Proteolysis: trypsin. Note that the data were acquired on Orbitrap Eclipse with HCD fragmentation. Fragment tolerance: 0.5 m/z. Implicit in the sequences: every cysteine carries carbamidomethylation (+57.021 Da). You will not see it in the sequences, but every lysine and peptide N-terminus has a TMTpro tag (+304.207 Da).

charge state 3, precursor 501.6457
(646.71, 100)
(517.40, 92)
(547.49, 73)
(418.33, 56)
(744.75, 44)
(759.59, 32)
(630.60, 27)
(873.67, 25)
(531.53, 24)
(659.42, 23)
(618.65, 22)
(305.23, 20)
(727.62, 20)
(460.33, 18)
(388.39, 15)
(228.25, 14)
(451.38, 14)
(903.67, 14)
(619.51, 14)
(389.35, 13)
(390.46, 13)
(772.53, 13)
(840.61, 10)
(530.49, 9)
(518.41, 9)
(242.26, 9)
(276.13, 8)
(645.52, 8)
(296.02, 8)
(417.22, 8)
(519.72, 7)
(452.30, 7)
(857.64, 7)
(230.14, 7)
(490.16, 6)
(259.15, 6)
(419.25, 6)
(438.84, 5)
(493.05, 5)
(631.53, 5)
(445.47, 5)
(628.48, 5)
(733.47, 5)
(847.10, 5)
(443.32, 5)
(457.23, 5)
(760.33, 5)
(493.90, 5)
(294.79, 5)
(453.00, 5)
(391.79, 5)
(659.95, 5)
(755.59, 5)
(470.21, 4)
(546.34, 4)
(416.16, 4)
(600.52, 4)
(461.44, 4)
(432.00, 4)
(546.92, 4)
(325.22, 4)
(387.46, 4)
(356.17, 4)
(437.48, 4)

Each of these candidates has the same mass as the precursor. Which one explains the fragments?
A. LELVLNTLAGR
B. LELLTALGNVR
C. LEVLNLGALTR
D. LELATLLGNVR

LEVLNLGALTR, option C. b and y ions matched to peaks: 9 for A, 5 for B, 13 for C and 6 for D.

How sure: 0.99
Fragment annotation: {"276.13": "y2", "418.33": "b1", "419.25": "b1 isotope", "437.48": "b5^2", "443.32": "y4-17", "460.33": "y4", "461.44": "y4 isotope", "517.40": "y5", "518.41": "y5 isotope", "547.49": "b2", "618.65": "a3", "628.48": "b3-18", "630.60": "y6", "631.53": "y6 isotope", "646.71": "b3", "744.75": "y7", "759.59": "b4", "840.61": "y8-17", "857.64": "y8", "873.67": "b5"}